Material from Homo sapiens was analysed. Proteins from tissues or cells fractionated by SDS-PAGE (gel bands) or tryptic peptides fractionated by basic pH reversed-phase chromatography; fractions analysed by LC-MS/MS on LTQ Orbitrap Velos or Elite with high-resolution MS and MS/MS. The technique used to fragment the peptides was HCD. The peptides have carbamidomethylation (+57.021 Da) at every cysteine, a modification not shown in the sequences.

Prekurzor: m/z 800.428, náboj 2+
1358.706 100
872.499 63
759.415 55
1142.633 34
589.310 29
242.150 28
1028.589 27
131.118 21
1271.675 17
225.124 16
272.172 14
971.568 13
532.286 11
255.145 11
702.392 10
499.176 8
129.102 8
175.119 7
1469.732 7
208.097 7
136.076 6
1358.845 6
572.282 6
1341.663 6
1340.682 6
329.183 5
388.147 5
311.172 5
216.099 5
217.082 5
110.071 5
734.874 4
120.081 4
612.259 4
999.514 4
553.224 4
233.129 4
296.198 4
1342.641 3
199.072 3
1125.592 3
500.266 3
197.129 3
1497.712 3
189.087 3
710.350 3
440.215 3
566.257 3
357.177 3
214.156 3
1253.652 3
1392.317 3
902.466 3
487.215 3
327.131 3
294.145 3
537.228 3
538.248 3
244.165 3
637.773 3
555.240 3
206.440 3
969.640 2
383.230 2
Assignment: LQSENGVLGLGPYPR
Assignment confidence: 0.99
PTMs: none
Elemental formula: C71H114N20O22
Share of listed intensity explained: 78%
Cleavages seen: 12 of 14
Protein: Succinyl-CoA:3-ketoacid coenzyme A transferase 1, mitochondrial (OXCT1, P55809)
Position in protein: 341-355
Organism: Homo sapiens
Neutral mass: 1598.841 Da
Order not fixed by the main ion series: L1-Q2, P12-Y13
Assigned peaks: immonium Y = 136.076, y1 = 175.119, internal-SE-CO = 189.087, internal-SE-H2O = 199.072, a2 = 214.156, internal-QS = 216.099, internal-SE = 217.082, b2-NH3 = 225.124, b2 = 242.150, y2-NH3 = 255.145, y2 = 272.172, b3-H2O = 311.172, b3 = 329.183, internal-SENG = 388.147, b4-H2O = 440.215, y4 = 532.286, b5-NH3 = 555.240, y5-NH3 = 572.282, y5 = 589.310, b6-NH3 = 612.259, y6 = 702.392, b7-H2O = 710.350, y14-H2O(2+) = 734.874, y7 = 759.415, y8 = 872.499, y9 = 971.568, y10 = 1028.589, y11 = 1142.633, y12 = 1271.675, y13 = 1358.706, y14-NH3 = 1469.732